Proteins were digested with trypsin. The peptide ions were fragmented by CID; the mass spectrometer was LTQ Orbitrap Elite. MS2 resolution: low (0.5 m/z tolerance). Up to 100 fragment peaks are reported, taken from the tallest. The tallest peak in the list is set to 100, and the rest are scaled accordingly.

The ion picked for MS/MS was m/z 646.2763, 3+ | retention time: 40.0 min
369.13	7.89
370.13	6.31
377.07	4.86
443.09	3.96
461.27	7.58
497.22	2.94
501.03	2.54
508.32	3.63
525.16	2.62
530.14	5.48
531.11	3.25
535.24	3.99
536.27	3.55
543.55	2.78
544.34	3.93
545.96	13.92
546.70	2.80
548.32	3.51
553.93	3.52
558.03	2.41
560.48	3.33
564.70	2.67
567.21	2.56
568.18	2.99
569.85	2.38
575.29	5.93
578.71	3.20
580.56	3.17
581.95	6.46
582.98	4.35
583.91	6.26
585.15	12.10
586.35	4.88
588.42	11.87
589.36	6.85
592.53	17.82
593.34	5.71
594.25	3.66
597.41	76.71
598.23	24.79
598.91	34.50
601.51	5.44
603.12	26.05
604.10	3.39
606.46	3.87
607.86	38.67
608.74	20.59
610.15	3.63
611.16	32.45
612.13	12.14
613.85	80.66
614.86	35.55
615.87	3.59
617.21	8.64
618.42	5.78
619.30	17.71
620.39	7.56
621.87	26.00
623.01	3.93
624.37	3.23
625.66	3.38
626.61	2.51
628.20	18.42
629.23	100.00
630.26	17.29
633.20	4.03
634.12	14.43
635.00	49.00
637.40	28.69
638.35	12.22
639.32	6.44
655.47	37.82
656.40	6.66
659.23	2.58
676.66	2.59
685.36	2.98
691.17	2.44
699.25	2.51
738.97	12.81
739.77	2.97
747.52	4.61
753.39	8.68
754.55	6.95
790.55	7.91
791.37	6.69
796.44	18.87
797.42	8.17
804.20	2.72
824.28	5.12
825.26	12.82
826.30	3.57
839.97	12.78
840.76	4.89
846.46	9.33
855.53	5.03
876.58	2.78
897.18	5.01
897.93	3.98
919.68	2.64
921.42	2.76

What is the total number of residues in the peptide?
A total of 19 residues.

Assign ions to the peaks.
585.15 [y5], 753.39 [y7 +PA], 921.42 [y9 +PA], 655.47 [y13^2], 738.97 [y14^2 +S(ph)], 796.44 [y15^2 +D], 839.97 [y16^2 +S], 628.20 [b6], 611.16 [b6-NH3], 613.85 [parent-H3PO4^3], 586.35 [y5+i], 612.13 [b6-NH3+i]

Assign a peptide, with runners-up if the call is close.
* GSNSDS(ph)PPGHPAPAPSPER: probable

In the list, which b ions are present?
b6.

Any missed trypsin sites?
None were missed.

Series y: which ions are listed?
y5, y7, y9, y13, y14, y15 and y16.

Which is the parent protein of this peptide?
Ankyrin repeat domain-containing protein 63 (Ankrd63, A2ARS0), residues 188 to 206.